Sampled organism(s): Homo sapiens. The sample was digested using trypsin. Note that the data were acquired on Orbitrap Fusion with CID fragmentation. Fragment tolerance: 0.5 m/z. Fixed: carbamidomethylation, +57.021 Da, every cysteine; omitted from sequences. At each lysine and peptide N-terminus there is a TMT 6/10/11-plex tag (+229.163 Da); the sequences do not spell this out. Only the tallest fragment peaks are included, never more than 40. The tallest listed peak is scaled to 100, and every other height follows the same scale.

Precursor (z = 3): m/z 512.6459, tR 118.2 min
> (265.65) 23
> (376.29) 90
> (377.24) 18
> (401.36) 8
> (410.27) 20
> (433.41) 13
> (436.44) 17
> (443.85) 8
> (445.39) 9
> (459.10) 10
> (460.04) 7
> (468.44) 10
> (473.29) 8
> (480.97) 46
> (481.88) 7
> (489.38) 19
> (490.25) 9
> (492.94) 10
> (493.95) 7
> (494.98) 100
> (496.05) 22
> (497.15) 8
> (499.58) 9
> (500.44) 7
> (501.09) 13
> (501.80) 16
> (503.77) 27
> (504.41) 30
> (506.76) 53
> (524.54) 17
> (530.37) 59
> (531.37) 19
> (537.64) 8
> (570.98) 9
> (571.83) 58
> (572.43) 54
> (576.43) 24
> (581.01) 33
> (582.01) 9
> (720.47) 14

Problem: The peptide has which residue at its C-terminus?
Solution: K (lysine).

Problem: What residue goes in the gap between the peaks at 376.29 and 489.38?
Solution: A residue mass of 113.08, that of leucine or isoleucine (L/I), matches the observed gap of 113.09.

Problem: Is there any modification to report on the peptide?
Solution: None to report.

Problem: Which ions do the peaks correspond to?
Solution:
mz,ion
376.29,y1
377.24,y1 isotope
433.41,y6(2+)
436.44,b6-H2O(2+)
445.39,b6(2+)
480.97,b7(2+)
489.38,y2
506.76,precursor-H2O(3+)
524.54,b8(2+)
571.83,b9-H2O(2+)
572.43,b3
576.43,y3
581.01,b9(2+)

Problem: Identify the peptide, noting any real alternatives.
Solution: ITQVSMASLK (99%)

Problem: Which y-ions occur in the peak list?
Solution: y1, y2, y3 and y6.

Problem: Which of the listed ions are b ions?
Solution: b3, b6, b7, b8 and b9.

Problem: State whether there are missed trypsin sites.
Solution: Missed sites: 0.